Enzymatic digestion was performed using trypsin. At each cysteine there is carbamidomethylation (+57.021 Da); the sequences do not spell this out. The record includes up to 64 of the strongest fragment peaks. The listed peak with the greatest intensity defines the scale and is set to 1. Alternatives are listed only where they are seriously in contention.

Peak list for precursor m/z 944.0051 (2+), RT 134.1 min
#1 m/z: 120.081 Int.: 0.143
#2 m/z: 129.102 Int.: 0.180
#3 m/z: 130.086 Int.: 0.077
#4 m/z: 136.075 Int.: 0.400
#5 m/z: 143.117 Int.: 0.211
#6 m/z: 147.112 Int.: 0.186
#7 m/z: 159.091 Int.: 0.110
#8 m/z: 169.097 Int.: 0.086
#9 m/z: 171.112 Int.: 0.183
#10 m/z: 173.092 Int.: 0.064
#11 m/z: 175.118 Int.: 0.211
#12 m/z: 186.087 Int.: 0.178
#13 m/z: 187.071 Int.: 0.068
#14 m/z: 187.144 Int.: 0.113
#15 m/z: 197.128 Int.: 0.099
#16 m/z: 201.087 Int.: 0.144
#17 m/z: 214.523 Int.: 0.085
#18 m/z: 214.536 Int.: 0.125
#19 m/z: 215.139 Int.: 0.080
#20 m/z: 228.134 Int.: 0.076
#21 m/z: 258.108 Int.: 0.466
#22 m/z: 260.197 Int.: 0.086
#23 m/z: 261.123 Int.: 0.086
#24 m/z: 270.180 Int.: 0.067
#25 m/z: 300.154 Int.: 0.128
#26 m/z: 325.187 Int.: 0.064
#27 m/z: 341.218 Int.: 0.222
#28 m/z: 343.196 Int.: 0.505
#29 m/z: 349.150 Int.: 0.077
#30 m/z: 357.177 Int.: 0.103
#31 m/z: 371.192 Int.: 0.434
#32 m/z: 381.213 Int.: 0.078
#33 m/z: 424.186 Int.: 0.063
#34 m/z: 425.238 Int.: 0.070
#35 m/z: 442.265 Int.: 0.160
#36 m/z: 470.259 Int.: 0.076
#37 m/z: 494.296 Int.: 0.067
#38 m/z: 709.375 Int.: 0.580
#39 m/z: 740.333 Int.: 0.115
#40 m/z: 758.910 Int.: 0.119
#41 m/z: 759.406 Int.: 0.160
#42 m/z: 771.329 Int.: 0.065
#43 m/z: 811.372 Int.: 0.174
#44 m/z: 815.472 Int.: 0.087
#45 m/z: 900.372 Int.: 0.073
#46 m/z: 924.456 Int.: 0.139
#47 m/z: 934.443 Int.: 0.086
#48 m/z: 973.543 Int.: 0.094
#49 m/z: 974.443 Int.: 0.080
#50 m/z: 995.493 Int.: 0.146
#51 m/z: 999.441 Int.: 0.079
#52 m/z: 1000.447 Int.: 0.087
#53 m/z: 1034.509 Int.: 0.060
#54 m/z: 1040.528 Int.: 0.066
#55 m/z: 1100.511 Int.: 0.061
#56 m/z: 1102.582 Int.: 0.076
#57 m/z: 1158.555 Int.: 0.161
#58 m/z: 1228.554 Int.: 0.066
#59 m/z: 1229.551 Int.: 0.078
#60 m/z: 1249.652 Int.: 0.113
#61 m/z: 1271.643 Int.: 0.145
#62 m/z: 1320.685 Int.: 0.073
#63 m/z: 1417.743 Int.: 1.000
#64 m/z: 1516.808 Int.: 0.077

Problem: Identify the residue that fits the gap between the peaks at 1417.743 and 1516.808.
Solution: The step is 99.065; valine (V) has residue mass 99.068 and matches it.

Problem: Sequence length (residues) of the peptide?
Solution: The peptide has 18 residues.

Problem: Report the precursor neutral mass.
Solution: 1885.996 Da, which is the difference m/z − 1.00728 multiplied by 2.

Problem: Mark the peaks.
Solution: 120.081 = immonium F, 129.102 = y1-18, 130.086 = y1-17, 136.075 = immonium Y, 143.117 = int GI-28, 147.112 = y1, 169.097 = int PA, 171.112 = int GI, 173.092 = a2, 187.071 = int EG, 197.128 = int VP, 201.087 = b2, 258.108 = b3, 260.197 = y2, 270.180 = int GIV, 300.154 = int EGI, 343.196 = a4, 371.192 = b4, 442.265 = a5, 470.259 = b5, 494.296 = y4, 709.375 = y13^2, 758.910 = y14^2, 759.406 = y14^2 M+1, 815.472 = y7, 973.543 = y9, 1102.582 = y10, 1249.652 = y11, 1320.685 = y12, 1417.743 = y13, 1516.808 = y14

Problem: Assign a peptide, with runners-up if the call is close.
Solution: AEGIVPAFESAHAIAYLK
Estimated probability: 99%
Runners-up: -

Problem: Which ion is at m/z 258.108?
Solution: The ion b3 gives the peak at m/z 258.108; it corresponds to the first 3 residues (AEG), charge 1+.

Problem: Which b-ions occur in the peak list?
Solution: b2, b3, b4 and b5.

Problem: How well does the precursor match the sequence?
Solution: Computed m/z 944.0042, giving +1.0 ppm error.

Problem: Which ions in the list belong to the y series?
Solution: y1, y2, y4, y7, y9, y10, y11, y12, y13 and y14.